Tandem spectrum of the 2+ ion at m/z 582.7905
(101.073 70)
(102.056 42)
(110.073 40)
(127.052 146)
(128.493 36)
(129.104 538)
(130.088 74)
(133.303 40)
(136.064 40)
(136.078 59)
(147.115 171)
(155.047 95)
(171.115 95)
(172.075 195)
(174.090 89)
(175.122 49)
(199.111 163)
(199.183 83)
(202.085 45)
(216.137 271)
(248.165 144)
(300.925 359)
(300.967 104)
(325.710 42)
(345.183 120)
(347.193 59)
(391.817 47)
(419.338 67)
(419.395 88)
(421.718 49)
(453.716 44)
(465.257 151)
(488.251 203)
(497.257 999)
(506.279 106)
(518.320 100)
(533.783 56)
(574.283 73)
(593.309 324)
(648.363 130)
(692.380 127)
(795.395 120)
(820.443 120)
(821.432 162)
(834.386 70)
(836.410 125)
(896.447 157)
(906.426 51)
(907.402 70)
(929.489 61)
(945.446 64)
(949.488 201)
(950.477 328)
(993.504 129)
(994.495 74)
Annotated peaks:
102.056  immonium E
129.104  y_1-H2O+
130.088  y_1-NH3+
147.115  y_1+
155.047  b_2-NH3+
172.075  b_2+
248.165  y_2+
465.257  y_9-CH4SO++
488.251  y_9-H2O++
497.257  y_9++
574.283  prec-NH3++
648.363  y_6+
795.395  y_7+
896.447  y_8+
993.504  y_9+
Possible peptides: {"GNPTM[Oxidation]TAEVTK": "99%"}
Modifications: oxidation on M5 | Calculated mass: 1163.5492 Da | Matched intensity: 43% | Bond coverage: 6 of 10 | Organism: Brochothrix thermosphacta | Neutral mass: 1163.566 Da
Probable second peptide in the scan: SKEQVSPAYR/2 at m/z 582.81, with y_1+ 175.122, b_2+ 216.137, b_3+ 345.183, y_4+ 506.279, y_5+ 593.309, y_6+ 692.380, y_7+ 820.443, y_8+ 949.488

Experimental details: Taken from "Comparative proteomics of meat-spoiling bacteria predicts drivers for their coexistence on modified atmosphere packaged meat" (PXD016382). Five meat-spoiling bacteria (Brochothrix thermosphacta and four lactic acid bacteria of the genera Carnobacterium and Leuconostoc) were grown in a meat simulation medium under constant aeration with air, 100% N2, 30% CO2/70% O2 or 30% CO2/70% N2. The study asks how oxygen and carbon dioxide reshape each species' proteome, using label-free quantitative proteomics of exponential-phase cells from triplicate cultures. Sample conditions: material: bacterial cells; medium: meat simulation medium; time: exponential growth phase. The proteins were cleaved with trypsin. Fragmentation by HCD; spectra measured on Q Exactive HF-X.